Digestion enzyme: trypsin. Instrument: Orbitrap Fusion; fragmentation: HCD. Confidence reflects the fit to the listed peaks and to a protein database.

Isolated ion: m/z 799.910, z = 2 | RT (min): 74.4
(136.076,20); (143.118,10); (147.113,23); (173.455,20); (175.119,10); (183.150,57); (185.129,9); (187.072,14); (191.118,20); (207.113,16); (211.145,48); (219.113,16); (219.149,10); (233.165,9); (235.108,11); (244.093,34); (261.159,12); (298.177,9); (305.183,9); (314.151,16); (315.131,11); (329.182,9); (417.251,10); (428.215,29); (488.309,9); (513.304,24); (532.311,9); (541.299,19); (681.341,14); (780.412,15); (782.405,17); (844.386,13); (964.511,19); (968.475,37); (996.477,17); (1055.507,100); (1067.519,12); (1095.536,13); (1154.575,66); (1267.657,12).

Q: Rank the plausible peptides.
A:
* FSPIVSGMVNTHGPR [99%]

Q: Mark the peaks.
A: y10 at 1055.507 | y11 at 1154.575 | y9 at 968.475 | a2 at 207.113 | b3-18 at 314.151 | y7 at 780.412 | y6 at 681.341 | y12 at 1267.657 | b2 at 235.108 | y1 at 175.119 | internal-SPI at 298.177
Likely also present: GEGLTGTSISYNLGTK (2+), giving y1 at 147.113 | b2 at 187.072 | b3 at 244.093 | y3 at 305.183 | y5 at 532.311 | y7 at 782.405